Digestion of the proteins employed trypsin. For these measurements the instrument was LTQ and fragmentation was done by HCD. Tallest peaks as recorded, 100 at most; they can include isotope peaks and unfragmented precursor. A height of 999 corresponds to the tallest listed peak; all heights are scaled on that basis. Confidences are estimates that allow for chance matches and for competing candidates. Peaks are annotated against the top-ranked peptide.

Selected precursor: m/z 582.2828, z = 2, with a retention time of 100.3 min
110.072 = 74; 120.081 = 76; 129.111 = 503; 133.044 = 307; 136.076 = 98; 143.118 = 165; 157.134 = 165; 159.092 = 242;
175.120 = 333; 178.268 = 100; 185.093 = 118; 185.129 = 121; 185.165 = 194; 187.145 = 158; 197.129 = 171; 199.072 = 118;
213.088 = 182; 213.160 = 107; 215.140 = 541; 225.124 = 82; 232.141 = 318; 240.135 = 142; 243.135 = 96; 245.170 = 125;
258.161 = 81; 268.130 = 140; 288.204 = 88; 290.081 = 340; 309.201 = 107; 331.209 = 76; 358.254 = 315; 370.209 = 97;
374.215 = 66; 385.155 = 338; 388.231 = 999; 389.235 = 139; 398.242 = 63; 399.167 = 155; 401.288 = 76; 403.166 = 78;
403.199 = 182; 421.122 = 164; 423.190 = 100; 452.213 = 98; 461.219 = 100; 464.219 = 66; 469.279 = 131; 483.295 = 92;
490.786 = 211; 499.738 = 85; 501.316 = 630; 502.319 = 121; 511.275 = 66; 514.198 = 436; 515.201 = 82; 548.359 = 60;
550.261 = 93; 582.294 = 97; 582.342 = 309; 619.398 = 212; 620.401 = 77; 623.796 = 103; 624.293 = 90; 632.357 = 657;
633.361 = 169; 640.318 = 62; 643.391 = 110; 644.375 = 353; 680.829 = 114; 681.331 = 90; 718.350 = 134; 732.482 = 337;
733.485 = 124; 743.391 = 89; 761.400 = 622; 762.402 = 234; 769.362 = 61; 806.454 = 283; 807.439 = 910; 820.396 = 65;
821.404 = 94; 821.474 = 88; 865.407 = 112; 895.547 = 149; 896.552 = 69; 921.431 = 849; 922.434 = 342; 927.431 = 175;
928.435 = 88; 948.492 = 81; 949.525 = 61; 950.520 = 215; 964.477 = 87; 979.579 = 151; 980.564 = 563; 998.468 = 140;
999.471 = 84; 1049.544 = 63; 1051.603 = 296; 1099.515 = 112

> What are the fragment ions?
133.044: C(cam) immonium, 175.120: y1+, 215.140: a2+, 225.124: b2-H2O+, 232.141: y2+, 243.135: b2+, 331.209: y3+, 385.155: b3-H2O+, 388.231: y4+, 389.235: y4+ isotope, 403.166: b3+, 421.122: internal-C[Carbamidomethyl]EM, 452.213: y8-H2O++, 461.219: y8++, 501.316: y5+, 502.319: y5+ isotope, 514.198: b4-H2O+, 515.201: b4-H2O+ isotope, 632.357: y6+, 633.361: y6+ isotope, 743.391: y7-H2O+, 761.400: y7+, 762.402: y7+ isotope, 921.431: y8+, 922.434: y8+ isotope

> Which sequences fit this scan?
ELC[Carbamidomethyl]EMIGVGR (0.99)

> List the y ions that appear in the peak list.
y1, y2, y3, y4, y5, y6, y7 and y8.